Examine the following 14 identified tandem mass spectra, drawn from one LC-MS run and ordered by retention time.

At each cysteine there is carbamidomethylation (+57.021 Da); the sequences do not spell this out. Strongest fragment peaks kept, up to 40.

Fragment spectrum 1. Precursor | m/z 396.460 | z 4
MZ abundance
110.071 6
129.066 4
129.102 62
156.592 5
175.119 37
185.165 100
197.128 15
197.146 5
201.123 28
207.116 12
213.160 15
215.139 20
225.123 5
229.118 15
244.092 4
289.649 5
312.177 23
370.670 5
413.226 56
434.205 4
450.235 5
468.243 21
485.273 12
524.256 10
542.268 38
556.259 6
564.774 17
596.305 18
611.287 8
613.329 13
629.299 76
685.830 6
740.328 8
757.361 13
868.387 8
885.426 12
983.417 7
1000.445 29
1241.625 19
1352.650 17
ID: LVELKDQQSETHR
Confidence: very strong
Modified residues: none | Backbone bonds with an ion: 11 of 12 | Source protein: Nucleoprotein TPR/MLP1 domain-containing protein (SMACR_00642, A0A8S8ZY40) | Observed mass: 1581.811 Da
Fragment assignments:
ion	m/z
a2	185.165
y5	629.299
y3	413.226
y4	542.268
y1	175.119
y8	1000.445
int(VE-CO)	201.123
y2	312.177
y10	1241.625
y9^2	564.774
y11-H2O	1352.650
b2	213.160
int(VE)	229.118
y6	757.361
int(LKDQ)	485.273
y7	885.426
y3^2	207.116
y4-H2O	524.256
y5-H2O	611.287
y6-NH3	740.328
y7-NH3	868.387
y8-NH3	983.417
y9-NH3^2	556.259
imm. H	110.071
y11^2	685.830
y2^2	156.592
y6-NH3^2	370.670
y7-H2O^2	434.205
int(DQ)	244.092

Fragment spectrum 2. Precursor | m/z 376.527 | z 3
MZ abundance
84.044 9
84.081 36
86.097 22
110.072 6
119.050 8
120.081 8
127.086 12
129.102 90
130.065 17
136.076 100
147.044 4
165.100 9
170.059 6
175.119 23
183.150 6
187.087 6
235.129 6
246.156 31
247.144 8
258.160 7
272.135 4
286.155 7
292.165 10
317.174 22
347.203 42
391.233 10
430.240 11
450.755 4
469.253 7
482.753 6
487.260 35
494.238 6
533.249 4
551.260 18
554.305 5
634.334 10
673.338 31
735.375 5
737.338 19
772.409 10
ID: YKVWGM(ox)TAR
Confidence: very strong
Modified residues: oxidation on M6 | Backbone bonds with an ion: 8 of 8 | Source protein: Nudix hydrolase domain-containing protein (SMACR_02994, A0A8S8ZYE7) | Observed mass: 1126.559 Da
Fragment assignments:
ion	m/z
imm. Y	136.076
y3	347.203
imm. K-NH3	84.081
y5-CH4SO	487.260
y6-CH4SO	673.338
y2	246.156
y1	175.119
y6	737.338
y5	551.260
y4-CH4SO	430.240
b2	292.165
b5	634.334
b3	391.233
y7-CH4SO	772.409
y3-H2O^2	165.100
int(VW)	286.155
int(VW-CO)	258.160
y8^2	482.753
y4	494.238
y5-H2O	533.249
y8-CH4SO^2	450.755

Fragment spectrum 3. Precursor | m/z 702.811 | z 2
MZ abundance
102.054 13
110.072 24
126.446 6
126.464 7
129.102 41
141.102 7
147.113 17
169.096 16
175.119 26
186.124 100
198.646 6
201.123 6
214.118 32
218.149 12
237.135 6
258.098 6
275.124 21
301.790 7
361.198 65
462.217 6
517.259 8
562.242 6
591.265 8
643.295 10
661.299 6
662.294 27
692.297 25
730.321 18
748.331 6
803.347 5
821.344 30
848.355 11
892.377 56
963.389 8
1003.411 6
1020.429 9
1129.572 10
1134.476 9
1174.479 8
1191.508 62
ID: NVGNQAESEDWR
Confidence: very strong
Modified residues: none | Backbone bonds with an ion: 8 of 11 | Source protein: Phospho-2-dehydro-3-deoxyheptonate aldolase (SMACR_08477, A0A8S8ZI64) | Observed mass: 1403.607 Da
Fragment assignments:
ion	m/z
a2	186.124
y2	361.198
y10	1191.508
y7	892.377
b2	214.118
y6	821.344
y1	175.119
y5	692.297
imm. E	102.054
y9	1134.476
y8	1020.429
y10-NH3	1174.479
y8-NH3	1003.411

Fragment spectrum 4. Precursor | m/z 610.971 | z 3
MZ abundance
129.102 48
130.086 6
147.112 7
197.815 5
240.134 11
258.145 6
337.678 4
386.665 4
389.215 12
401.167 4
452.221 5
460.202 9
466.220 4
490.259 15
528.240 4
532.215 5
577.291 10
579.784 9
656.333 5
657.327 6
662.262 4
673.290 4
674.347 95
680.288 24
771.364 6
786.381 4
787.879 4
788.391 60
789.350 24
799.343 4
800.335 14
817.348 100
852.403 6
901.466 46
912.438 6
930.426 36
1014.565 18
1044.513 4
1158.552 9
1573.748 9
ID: KESDYGHLLNPSTGGQK
Confidence: very strong
Modified residues: none | Backbone bonds with an ion: 11 of 16 | Source protein: beta-glucosidase (SMACR_03290, A0A8S9A298) | Observed mass: 1829.891 Da
Fragment assignments:
ion	m/z
b7	817.348
y7	674.347
y8	788.391
y1-H2O	129.102
y9	901.466
b8	930.426
b6	680.288
a7	789.350
y10	1014.565
y5	490.259
b7-NH3	800.335
y4	389.215
b2-H2O	240.134
y6	577.291
y15	1573.748
b4	460.202
y1	147.112
b2	258.145
y8-NH3	771.364
y7-NH3	657.327
b8-H2O	912.438
y1-NH3	130.086
y7-H2O	656.333
int(PSTGGQ)	528.240
b7-H2O	799.343
y7^2	337.678

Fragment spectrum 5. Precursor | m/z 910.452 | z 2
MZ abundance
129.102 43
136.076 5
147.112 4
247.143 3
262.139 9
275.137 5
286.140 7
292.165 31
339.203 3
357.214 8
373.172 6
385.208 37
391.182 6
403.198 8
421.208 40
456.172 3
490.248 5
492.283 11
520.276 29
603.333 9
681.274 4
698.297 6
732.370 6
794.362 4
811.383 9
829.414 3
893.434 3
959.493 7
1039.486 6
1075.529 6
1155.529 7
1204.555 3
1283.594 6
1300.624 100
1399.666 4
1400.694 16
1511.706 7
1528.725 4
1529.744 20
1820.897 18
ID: YKEVPEDNIELVEDK
Confidence: very strong
Modified residues: none | Backbone bonds with an ion: 10 of 14 | Source protein: Translation machinery-associated protein 22 (SMACR_00465, A0A8S9A0H2) | Observed mass: 1818.889 Da
Fragment assignments:
ion	m/z
y11	1300.624
y1-H2O	129.102
b3	421.208
b2	292.165
b4	520.276
a4	492.283
y5	603.333
y2	262.139
int(KEV)	357.214
b3-H2O	403.198
y8	959.493
y13-NH3	1511.706
y3-H2O	373.172
y6	732.370
y3	391.182
y11-NH3	1283.594
int(PEDNIE)	698.297
imm. Y	136.076
b2-NH3	275.137
y4	490.248
y1	147.112
y13	1528.725
int(PEDN)	456.172
int(KEV-H2O)	339.203

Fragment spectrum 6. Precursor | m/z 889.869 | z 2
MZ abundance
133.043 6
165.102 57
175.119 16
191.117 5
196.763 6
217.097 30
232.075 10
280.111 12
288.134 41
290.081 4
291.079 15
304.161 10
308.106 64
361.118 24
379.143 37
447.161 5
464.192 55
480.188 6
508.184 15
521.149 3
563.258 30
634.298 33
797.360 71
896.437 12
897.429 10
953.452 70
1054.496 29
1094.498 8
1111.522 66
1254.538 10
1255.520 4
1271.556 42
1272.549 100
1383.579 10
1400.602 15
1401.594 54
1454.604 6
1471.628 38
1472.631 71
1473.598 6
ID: FCAECGTGVYAVCER
Confidence: very strong
Modified residues: only the fixed ones | Backbone bonds with an ion: 12 of 14 | Source protein: CENP-V/GFA domain-containing protein (SMACR_01804, A0A8S9A3H4) | Observed mass: 1777.723 Da
Fragment assignments:
ion	m/z
y6	797.360
y8	953.452
y10	1111.522
b2	308.106
y3	464.192
y11	1271.556
y13	1471.628
b3	379.143
y5	634.298
y4	563.258
y9	1054.496
int(CAE)	361.118
y1	175.119
y12	1400.602
b4	508.184
a2	280.111
int(CA)	232.075
y2	304.161
y10-NH3	1094.498
y13-NH3	1454.604
a4	480.188
imm. C(cam)	133.043
y3-NH3	447.161
int(EC)	290.081
int(CAEC)	521.149

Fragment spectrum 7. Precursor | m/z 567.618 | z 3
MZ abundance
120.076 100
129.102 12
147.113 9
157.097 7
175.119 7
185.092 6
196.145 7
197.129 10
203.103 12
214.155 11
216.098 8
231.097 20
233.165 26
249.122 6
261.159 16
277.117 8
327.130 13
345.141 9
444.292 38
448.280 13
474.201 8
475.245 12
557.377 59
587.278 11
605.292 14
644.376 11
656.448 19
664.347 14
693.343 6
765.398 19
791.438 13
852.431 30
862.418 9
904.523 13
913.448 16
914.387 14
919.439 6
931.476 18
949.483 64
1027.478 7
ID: LFENTFPSTTDTTVK
Confidence: very strong
Modified residues: none | Backbone bonds with an ion: 8 of 14 | Source protein: Glycoside hydrolase family 125 protein (SMACR_04773, A0A8S9A6F4) | Observed mass: 1699.832 Da
Fragment assignments:
ion	m/z
y9	949.483
y8	852.431
a2	233.165
y7	765.398
y9-H2O	931.476
b2	261.159
b5	605.292
y6	664.347
int(ENT-H2O)	327.130
y4	448.280
y9^2	475.245
y1-H2O	129.102
b5-H2O	587.278
int(ENT)	345.141
y1	147.113

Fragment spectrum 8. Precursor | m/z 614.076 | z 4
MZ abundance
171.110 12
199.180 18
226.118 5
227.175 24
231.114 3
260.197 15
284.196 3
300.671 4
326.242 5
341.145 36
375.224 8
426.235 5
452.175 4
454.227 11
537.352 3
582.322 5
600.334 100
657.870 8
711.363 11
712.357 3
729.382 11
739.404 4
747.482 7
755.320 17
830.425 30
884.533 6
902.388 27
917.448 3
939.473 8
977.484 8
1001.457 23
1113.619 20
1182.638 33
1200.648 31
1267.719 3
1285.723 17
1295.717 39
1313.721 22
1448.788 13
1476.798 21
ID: VALPRPLHNDSLYFTEPQDLK
Confidence: very strong
Modified residues: none | Backbone bonds with an ion: 14 of 20 | Source protein: Acyltransferase MbtK/IucB-like conserved domain-containing protein (SMACR_07440, A0A8S8ZIL9) | Observed mass: 2452.275 Da
Fragment assignments:
ion	m/z
y5	600.334
b12-H2O	1295.717
int(PQD)	341.145
b11-H2O	1182.638
b11	1200.648
y7	830.425
b12	1313.721
b13	1476.798
b10	1113.619
y2	260.197
b2	171.110
y6	729.382
y6-H2O	711.363
int(PQDL)	454.227
y3	375.224
y8	977.484
b7	747.482
b8	884.533
int(PQ)	226.118
y5-H2O	582.322
y5^2	300.671
b3	284.196
b5	537.352
y6-NH3	712.357
Likely interfering peptide: LLVFGDDYASK (2+, m/z 614.32): b2 227.175, b3 326.242, y7 755.320, y8 902.388, y9 1001.457

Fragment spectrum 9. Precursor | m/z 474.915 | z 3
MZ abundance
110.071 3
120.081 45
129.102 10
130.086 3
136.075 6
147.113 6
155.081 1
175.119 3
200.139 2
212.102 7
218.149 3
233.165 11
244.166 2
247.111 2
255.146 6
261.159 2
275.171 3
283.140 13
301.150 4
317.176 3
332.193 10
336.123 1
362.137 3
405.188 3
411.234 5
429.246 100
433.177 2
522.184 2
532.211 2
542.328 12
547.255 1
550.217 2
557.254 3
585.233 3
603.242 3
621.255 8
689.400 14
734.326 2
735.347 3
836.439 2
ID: STM(ox)VDAIFIPGGAK
Confidence: very strong
Modified residues: oxidation on M3 | Backbone bonds with an ion: 10 of 13 | Source protein: Catalase (SMACR_04557, A0A8S8ZIV8) | Observed mass: 1421.723 Da
Fragment assignments:
ion	m/z
y5	429.246
imm. F	120.081
y7	689.400
int(PGGA)	283.140
y6	542.328
int(IF-CO)	233.165
y4	332.193
y1-H2O	129.102
b6	621.255
int(PGG)	212.102
y1	147.113
y3	275.171
y1-NH3	130.086
b6-H2O	603.242
int(M(ox)VD)	362.137
b6-CH4SO	557.254
y2	218.149
int(IF)	261.159
b5	550.217
int(M(ox)VDA)	433.177
int(M(ox)V)	247.111
b5-H2O	532.211
y2-H2O	200.139
int(PG)	155.081
b3	336.123

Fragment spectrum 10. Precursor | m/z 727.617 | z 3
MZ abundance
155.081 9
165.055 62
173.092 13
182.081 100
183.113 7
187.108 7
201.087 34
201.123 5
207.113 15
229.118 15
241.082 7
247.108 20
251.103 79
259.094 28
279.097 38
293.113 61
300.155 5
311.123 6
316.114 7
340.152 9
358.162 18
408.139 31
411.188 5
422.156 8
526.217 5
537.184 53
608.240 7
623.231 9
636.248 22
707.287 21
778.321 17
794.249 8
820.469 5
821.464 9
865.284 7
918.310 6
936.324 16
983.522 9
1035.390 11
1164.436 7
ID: DYEEVAADSM(ox)EGEEVEAEY
Confidence: strong
Modified residues: oxidation on M10 | Backbone bonds with an ion: 8 of 18 | Source protein: Tubulin alpha chain (SMACR_08161, A0A8S8ZBB6) | Observed mass: 2179.829 Da
Fragment assignments:
ion	m/z
y1	182.081
a2	251.103
y2-H2O	293.113
b4	537.184
b2	279.097
int(EA)	201.087
b3	408.139
int(EE)	259.094
b5	636.248
b6	707.287
int(EEV)	358.162
b7	778.321
int(EV)	229.118
int(EA-CO)	173.092
int(EEV-H2O)	340.152
int(YEE)	422.156
int(EGE)	316.114
int(EE-H2O)	241.082
y2	311.123
int(EV-CO)	201.123
int(EVA)	300.155

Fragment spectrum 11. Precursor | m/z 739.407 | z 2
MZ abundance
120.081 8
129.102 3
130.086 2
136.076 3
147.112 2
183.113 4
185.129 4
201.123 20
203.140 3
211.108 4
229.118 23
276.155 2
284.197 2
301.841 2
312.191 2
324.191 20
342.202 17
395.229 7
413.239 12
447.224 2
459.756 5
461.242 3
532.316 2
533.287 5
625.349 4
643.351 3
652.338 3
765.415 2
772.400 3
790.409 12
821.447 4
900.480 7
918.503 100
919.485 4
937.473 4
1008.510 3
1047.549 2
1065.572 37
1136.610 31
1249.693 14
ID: EVLAFPFLREEK
Confidence: very strong
Modified residues: none | Backbone bonds with an ion: 7 of 11 | Source protein: lysine--tRNA ligase (SMACR_01083, A0A8S8ZWU0) | Observed mass: 1476.799 Da
Fragment assignments:
ion	m/z
y7	918.503
y8	1065.572
y9	1136.610
b2	229.118
a2	201.123
b3-H2O	324.191
b3	342.202
y10	1249.693
b4	413.239
imm. F	120.081
b4-H2O	395.229
y8^2	533.287
y7^2	459.756
int(LA)	185.129
y10^2	625.349
y6	821.447
b2-H2O	211.108
y1-H2O	129.102
int(PFLRE)	643.351
int(PFLREE)	772.400
y1	147.112
y2	276.155
y1-NH3	130.086
int(VLA)	284.197

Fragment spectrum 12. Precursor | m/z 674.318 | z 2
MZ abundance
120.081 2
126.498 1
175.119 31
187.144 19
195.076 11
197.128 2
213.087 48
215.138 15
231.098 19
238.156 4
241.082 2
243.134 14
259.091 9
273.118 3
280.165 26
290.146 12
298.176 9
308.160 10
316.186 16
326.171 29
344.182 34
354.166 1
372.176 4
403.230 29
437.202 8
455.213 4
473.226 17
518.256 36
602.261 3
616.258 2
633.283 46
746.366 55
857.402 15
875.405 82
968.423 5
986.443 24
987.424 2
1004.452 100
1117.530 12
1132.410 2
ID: (ac)-STLEELDDLDR
Confidence: very strong
Modified residues: acetylation on the N-terminus | Backbone bonds with an ion: 9 of 10 | Source protein: 26S proteasome regulatory subunit 6A (SMACR_07333, A0A8S8ZH55) | Observed mass: 1346.621 Da
Fragment assignments:
ion	m/z
y8	1004.452
y7	875.405
y6	746.366
b2-H2O	213.087
y5	633.283
y4	518.256
b3	344.182
y1	175.119
y3	403.230
b3-H2O	326.171
y8-H2O	986.443
b2	231.098
int(TL-CO)	187.144
b4	473.226
a3	316.186
int(TL)	215.138
y7-H2O	857.402
int(LE)	243.134
y9	1117.530
y2	290.146
int(EE)	259.091
int(LEE)	372.176
b4-H2O	455.213
y2-NH3	273.118
b5	602.261
y5-NH3	616.258
int(EE-H2O)	241.082
y8-NH3	987.424
int(TL-H2O)	197.128
int(LEE-H2O)	354.166

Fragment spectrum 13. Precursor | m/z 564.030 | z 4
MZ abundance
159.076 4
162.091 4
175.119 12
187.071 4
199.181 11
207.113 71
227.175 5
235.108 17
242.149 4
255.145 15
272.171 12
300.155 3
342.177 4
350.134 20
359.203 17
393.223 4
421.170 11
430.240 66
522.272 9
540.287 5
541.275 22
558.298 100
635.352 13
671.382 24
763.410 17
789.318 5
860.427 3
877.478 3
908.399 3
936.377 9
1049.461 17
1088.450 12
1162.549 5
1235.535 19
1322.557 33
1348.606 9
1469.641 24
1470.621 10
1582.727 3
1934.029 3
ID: SFDALDSWRDEFLIQASPR
Confidence: very strong
Modified residues: none | Backbone bonds with an ion: 12 of 18 | Source protein: Uncharacterized protein (SMACR_02569, A0A8S8ZWY1) | Observed mass: 2252.091 Da
Fragment assignments:
ion	m/z
y5	558.298
a2	207.113
y4	430.240
b11	1322.557
y6	671.382
b12	1469.641
y5-NH3	541.275
b3	350.134
b2	235.108
y3	359.203
y2-NH3	255.145
y2	272.171
y1	175.119
b4	421.170
int(LI-CO)	199.181
int(LI)	227.175
y5-H2O	540.287
int(DA)	187.071
int(AS)	159.076
y3-NH3	342.177
int(IQ)	242.149
b13	1582.727
y14^2	860.427
int(DAL)	300.155

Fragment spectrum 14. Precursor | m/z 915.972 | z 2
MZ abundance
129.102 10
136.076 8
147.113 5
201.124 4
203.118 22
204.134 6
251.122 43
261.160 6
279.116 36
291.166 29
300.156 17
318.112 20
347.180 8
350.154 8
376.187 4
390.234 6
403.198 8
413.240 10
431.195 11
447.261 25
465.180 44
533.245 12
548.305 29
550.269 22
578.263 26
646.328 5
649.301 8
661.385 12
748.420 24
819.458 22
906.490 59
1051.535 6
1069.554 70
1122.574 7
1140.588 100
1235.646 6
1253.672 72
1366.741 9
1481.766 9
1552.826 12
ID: FMADIIAYSASLTGVSGK
Confidence: very strong
Modified residues: none | Backbone bonds with an ion: 16 of 17 | Source protein: DEAD/DEAH box helicase (SMACR_01134, A0A8S8ZM46) | Observed mass: 1829.929 Da
Fragment assignments:
ion	m/z
y12	1140.588
y13	1253.672
y11	1069.554
y10	906.490
b4	465.180
a2	251.122
b2	279.116
y6	548.305
y3	291.166
b5	578.263
y5	447.261
y8	748.420
y9	819.458
a5	550.269
int(MAD)	318.112
int(ADI)	300.156
y16	1552.826
y7	661.385
int(MADI)	431.195
y1-H2O	129.102
int(ADII)	413.240
b3	350.154
imm. Y	136.076
y12-H2O	1122.574
y4	390.234
y11-H2O	1051.535
y2	204.134
y1	147.113
int(SL)	201.124

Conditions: Source species: Sordaria macrospora. Mycelium ground in liquid nitrogen, buffer extraction, ethanol precipitation, trypsin or GluC digestion; fractionated peptides on Ultimate 3000 nanoLC with Q Exactive HF, or unfractionated on Orbitrap Fusion Lumos for label-free quantification and PRM; PEAKS searches. Sample conditions: strain: R19027 (wild type); genotype: wild type; genome: PRJNA391581; material: mycelium; time: 7 days; medium: BMM liquid medium; method: trypsin digestion, pH 8. For digestion, trypsin was used.